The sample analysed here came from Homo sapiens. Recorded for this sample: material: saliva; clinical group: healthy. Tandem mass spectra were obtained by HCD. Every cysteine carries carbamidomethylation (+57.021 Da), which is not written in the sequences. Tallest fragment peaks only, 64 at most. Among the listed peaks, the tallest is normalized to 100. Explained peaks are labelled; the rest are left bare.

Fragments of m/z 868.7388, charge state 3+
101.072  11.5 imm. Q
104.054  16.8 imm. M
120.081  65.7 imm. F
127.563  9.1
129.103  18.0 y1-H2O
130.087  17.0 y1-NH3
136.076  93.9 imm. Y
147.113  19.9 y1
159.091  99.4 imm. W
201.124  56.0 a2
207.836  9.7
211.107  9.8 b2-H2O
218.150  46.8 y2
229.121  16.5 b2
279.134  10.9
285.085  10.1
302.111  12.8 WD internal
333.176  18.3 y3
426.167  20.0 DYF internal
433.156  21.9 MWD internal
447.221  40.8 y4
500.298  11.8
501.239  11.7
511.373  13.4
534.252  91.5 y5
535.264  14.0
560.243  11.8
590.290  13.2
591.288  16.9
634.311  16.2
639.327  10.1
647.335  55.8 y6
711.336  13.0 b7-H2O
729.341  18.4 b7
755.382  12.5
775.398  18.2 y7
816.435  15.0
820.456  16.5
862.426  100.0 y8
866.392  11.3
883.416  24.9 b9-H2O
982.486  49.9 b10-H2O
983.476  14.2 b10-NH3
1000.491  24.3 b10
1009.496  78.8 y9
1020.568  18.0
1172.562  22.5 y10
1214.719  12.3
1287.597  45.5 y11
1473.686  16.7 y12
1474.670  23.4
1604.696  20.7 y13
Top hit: EVSADQVATVMWDYFSQLSNN(+0.98)AK [confident]
Formula: C114H170N28O40S
Monoisotopic mass: 2603.1850 Da
Explained intensity: 81%
Bond coverage: 15 of 22